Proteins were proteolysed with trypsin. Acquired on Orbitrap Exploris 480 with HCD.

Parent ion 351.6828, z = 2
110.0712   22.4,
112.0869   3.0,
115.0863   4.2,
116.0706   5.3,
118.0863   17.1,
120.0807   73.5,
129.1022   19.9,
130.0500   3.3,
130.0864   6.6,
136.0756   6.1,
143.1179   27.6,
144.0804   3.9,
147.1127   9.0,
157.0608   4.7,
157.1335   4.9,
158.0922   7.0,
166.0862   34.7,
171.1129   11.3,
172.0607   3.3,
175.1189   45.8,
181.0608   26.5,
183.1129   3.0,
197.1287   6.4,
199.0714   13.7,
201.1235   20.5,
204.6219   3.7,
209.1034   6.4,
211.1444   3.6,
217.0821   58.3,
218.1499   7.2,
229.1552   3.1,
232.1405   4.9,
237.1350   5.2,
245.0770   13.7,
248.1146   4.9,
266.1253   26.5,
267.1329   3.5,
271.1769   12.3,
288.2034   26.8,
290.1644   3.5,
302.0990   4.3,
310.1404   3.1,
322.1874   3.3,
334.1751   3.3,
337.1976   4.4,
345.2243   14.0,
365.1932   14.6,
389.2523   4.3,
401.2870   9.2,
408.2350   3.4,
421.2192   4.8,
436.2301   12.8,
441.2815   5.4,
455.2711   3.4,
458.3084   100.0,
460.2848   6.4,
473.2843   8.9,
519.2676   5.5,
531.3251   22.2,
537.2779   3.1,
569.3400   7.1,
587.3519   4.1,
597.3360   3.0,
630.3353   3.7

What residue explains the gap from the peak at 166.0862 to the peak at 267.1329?
The distance between the peaks is 101.0467, which fits the residue mass of threonine (T), 101.0477.

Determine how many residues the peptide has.
It contains 7 residues.

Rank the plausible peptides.
GAHVATF
How sure: probable

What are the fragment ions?
imm. H at 110.07 | imm. F at 120.08 | y1 at 166.09 | b3-H2O at 248.11 | b3 at 266.13 | y2 at 267.13 | a4 at 337.20 | b4 at 365.19 | a5 at 408.24 | b5 at 436.23 | b6-H2O at 519.27 | b6 at 537.28